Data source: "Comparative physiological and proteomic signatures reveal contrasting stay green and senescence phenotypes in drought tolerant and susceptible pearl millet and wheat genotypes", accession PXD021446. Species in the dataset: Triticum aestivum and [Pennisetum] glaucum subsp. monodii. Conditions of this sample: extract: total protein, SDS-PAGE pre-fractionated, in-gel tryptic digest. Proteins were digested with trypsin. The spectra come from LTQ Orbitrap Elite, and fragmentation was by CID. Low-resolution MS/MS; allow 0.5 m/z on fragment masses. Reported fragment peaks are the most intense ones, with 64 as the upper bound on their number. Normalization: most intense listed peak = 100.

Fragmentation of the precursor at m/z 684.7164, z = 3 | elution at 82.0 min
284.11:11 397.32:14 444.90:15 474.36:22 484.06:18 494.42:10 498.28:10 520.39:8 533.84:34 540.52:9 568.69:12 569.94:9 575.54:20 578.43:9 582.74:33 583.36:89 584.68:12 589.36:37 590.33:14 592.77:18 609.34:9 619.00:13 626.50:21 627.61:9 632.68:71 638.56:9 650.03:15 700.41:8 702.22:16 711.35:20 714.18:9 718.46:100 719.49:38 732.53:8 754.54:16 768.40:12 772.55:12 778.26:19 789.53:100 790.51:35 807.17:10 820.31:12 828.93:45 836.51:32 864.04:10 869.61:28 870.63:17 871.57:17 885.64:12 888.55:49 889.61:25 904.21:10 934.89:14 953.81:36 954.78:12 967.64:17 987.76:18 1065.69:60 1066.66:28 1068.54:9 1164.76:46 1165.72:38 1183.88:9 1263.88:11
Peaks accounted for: 474.36 is y4+ | 589.36 is y5+ +D | 718.46 is y6+ +E | 789.53 is y7+ +A | 888.55 is y8+ +V | 444.90 is y8++ | 987.76 is y9+ +V | 494.42 is y9++ | 1183.88 is y11+ +PV | 592.77 is y11++ | 650.03 is y12++ +D | 714.18 is y14++ +GA | 778.26 is y15++ +Q | 934.89 is y18++ +VIT | 397.32 is b4+ | 498.28 is b5+ +T | 626.50 is b6+ +Q | 754.54 is b8+ +GA | 869.61 is b9+ +D | 484.06 is b10++ +P | 1065.69 is b11+ +V | 1164.76 is b12+ +V | 582.74 is b12++ | 1263.88 is b13+ +V | 632.68 is b13++ | 732.53 is b15++ +AE | 904.21 is b18++ +DGK(carb) | 953.81 is b19++ +V | 700.41 is y6-H2O+ | 871.57 is y8-NH3+ | 590.33 is y5+ M+1 | 627.61 is b6+ M+1 | 719.49 is y6+ M+1 | 790.51 is y7+ M+1 | 870.63 is b9+ M+1 | 889.61 is y8+ M+1 | 1066.66 is b11+ M+1 | 1165.72 is b12+ M+1
Leading candidate: IAVITQGADPVVVAEDGK(carb)VK 90%
PTMs: carbamylation on K18 | Calculated mass: 2051.1263 Da | Mass error: +0.5 ppm | Backbone bonds with an ion: 15 of 19 | Neutral mass: 2051.127 Da | Residues the ladder does not order: I1-A2, V3-I4, G7-A8, G17-K18